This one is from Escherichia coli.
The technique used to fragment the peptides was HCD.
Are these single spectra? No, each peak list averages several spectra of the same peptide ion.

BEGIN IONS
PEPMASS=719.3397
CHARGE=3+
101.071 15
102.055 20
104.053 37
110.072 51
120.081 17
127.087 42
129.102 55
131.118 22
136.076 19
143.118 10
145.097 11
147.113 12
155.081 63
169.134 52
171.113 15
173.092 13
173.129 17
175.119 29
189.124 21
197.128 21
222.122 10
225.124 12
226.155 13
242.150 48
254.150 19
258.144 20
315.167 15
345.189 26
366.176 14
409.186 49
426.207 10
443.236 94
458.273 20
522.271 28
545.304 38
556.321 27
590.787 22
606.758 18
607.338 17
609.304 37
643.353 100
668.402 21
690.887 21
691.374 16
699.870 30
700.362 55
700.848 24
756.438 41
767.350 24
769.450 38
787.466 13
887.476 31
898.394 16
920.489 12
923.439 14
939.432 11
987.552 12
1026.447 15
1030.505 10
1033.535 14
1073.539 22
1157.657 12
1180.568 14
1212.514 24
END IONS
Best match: IHGLADC[Carbamidomethyl]MQGEM[Carbamidomethyl]ISLPGNR
Match confidence: leaning, 75%
Other possibilities: IHGLADC[Carbamidomethyl]MQGE[Carbamidomethyl]MISLPGNR, doubtful, 15%; IHGLADC[Carbamidomethyl]M[Carbamidomethyl]QGEMISLPGNR, doubtful, 5%
Localization is not certain.
Protein: ATP synthase subunit alpha (atpA, P0ABB0)
Species: Escherichia coli
Peaks accounted for, taking the likeliest candidate:
643.353 y6
443.236 y4
110.072 H immonium
242.150 int. GLA
756.438 y7
104.053 M immonium
175.119 y1
556.321 y5
1212.514 b11
767.350 b7
1073.539 y9
102.055 E immonium
606.758 b11²⁺
898.394 b8
1026.447 b9
101.071 Q immonium
426.207 y4-NH3
222.122 y4²⁺